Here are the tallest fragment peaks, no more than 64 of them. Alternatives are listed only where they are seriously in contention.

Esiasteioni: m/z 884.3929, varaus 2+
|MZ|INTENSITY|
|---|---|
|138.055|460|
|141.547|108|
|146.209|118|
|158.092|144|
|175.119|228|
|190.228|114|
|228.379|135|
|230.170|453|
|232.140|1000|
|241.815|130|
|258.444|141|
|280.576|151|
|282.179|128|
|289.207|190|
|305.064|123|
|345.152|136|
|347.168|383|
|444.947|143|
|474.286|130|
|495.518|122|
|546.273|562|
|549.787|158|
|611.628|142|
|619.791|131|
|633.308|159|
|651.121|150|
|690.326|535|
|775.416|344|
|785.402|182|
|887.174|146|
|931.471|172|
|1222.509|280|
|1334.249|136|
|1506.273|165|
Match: [TMT6plex]-SNDSGIQQC[Carbamidomethyl]SDDGR (0.99)
Mods: a TMT 6/10/11-plex tag on the N-terminus and carbamidomethylation on C9; Monoisotopic mass: 1766.7692 Da; Share of listed intensity explained: 55%; Backbone bonds with an ion: 7 of 13; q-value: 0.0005; Precursor neutral mass: 1766.771 Da; Order not fixed by the main ion series: S1-D3, I6-Q7, Q8-D11
Peak assignments: 232.140 y2, 546.273 b3, 690.326 b5, 230.170 tag ion, 347.168 y3, 1222.509 y11, 175.119 y1, 289.207 a1, 785.402 b6-H2O, 931.471 b7, 633.308 b4, 158.092 y1-NH3

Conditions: Sample organism: Rattus norvegicus. Recorded for this sample: material: whole brain. enzyme=trypsin. Mass spectrometer Orbitrap Fusion, fragmentation HCD.